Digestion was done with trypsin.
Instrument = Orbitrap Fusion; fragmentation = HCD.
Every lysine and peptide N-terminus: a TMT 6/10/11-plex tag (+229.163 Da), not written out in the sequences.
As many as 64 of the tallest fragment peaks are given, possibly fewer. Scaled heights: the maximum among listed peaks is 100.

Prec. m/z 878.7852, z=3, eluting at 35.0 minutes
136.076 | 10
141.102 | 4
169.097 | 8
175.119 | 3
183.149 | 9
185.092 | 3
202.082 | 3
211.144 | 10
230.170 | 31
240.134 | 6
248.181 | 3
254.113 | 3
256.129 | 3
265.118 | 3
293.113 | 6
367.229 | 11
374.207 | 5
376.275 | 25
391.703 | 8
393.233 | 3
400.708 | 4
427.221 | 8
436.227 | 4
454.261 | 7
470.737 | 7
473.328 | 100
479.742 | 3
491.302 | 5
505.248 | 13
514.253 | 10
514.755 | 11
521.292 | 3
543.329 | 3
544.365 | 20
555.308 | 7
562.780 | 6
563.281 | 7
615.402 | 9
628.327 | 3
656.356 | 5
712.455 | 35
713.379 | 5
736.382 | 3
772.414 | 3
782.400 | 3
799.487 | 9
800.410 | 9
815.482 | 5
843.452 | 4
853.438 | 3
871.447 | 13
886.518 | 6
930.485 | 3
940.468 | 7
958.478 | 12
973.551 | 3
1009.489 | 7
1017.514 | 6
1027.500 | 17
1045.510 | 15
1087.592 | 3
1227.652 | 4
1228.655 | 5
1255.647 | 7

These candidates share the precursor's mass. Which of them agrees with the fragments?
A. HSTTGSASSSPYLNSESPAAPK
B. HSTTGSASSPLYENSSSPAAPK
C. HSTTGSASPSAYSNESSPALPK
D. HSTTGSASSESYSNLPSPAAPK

B.

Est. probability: 99%
Assignments: 136.076 immonium Y, 141.102 int(PA-CO), 169.097 int(PA), 183.149 int(PL-CO), 185.092 int(SP), 202.082 int(NS), 211.144 int(PL), 230.170 tag ion, 240.134 int(PAA), 256.129 int(SPA), 265.118 int(YE-CO), 293.113 int(YE), 367.229 b1, 374.207 int(PLY), 376.275 y1, 391.703 b6-H2O++, 400.708 b6++, 427.221 b7-H2O++, 436.227 b7++, 454.261 b2, 470.737 b8-H2O++, 473.328 y2, 479.742 b8++, 514.253 b9-H2O++, 514.755 b9-H2O++ isotope, 544.365 y3, 555.308 b3, 562.780 b10-H2O++, 563.281 b10-H2O++ isotope, 615.402 y4, 628.327 b11++, 656.356 b4, 712.455 y5, 713.379 b5, 772.414 a6, 782.400 b6-H2O, 799.487 y6, 800.410 b6, 843.452 a7, 853.438 b7-H2O, 871.447 b7, 886.518 y7, 930.485 a8, 940.468 b8-H2O, 958.478 b8, 973.551 y8, 1017.514 a9, 1027.500 b9-H2O, 1045.510 b9, 1087.592 y9, 1227.652 a11, 1228.655 a11 isotope, 1255.647 b11